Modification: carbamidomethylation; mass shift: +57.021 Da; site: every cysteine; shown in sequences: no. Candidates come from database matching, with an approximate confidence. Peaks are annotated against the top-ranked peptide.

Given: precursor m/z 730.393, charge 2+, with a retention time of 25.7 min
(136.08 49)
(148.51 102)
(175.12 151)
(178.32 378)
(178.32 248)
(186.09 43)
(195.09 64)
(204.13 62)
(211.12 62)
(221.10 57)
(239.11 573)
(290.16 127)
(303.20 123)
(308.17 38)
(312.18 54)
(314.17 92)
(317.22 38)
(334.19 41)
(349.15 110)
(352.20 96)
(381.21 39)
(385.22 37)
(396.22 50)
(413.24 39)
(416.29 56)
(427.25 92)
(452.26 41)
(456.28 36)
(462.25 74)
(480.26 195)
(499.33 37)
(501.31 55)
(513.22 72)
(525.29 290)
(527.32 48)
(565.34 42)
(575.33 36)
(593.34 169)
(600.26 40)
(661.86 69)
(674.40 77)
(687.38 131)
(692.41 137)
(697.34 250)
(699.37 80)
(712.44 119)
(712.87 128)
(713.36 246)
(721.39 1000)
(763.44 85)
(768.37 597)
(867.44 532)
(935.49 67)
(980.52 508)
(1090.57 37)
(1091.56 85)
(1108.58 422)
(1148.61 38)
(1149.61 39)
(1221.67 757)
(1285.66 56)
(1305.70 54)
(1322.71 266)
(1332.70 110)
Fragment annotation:
721.39  precursor-H2O^2+
1221.67  y11
768.37  y7
239.11  b2
867.44  y8
980.52  y9
1108.58  y10
525.29  y4
1322.71  y12
697.34  y6
480.26  b4
593.34  b5
175.12  y1
692.41  b6
352.20  b3
1091.56  y10-NH3
763.44  b7
674.40  b6-H2O
462.25  b4-H2O
661.86  y12^2+
935.49  b9
211.12  a2
221.10  b2-H2O
1285.66  b12
312.18  y2
1305.70  y12-NH3
565.34  a5
334.19  b3-H2O
452.26  a4
1149.61  b11 13C
1148.61  b11
1090.57  y10-H2O
575.33  b5-H2O
456.28  internal TLQL
Ranking:
1. HTLQLVAGDNVHR [secure, 99%]
Chemical formula: C62H102N22O19
Bond coverage: 10 of 12
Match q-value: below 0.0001
Measured neutral mass: 1458.771 Da

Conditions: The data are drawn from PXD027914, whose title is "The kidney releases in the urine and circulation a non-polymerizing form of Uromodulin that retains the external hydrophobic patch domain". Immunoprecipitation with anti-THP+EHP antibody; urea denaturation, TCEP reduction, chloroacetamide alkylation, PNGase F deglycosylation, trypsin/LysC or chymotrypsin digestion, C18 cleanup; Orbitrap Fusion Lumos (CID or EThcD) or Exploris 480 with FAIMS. Conditions of this sample: organism: Homo sapiens; method: Orbitrap Fusion Lumos, trypsin digest, EThcD. Protease used: trypsin. The fragments were produced by HCD.